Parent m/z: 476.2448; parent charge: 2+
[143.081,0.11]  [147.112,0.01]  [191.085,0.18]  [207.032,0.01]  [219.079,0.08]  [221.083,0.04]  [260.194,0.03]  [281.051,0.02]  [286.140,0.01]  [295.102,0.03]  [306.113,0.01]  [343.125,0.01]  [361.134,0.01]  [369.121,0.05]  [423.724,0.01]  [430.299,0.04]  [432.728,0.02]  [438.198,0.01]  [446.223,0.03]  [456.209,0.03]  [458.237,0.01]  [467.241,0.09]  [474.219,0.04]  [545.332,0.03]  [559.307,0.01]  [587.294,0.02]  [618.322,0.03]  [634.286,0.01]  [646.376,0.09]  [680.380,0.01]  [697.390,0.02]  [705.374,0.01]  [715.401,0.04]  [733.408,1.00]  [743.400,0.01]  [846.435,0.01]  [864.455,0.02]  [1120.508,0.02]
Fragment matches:
| m/z | ion |
|---|---|
| 147.112 | y1 |
| 260.194 | y2 |
| 430.299 | y4 |
| 545.332 | y5 |
| 646.376 | y6 |
| 733.408 | y7 |
| 864.455 | y8 |
| 432.728 | y8²⁺ |
| 219.079 | b2 |
| 306.113 | b3 |
| 715.401 | y7-H2O |
| 846.435 | y8-H2O |
| 423.724 | y8-H2O²⁺ |
| 191.085 | a2 |
| 467.241 | prec-H2O²⁺ |
| 286.140 | int DGL |
| 361.134 | int STDG |
First choice: SMSTDGLIK
How sure: firm
PTMs: none
Backbone bonds with an ion: 7 of 8
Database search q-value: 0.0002
Neutral mass: 950.475 Da
Residues whose order the peaks leave open: G6-L7

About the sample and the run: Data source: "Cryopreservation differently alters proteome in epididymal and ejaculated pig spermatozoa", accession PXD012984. Source species: Sus scrofa domesticus. The sample: material: spermatozoa. The protein sample was treated with trypsin for digestion. The instrument in this experiment was TripleTOF 5600.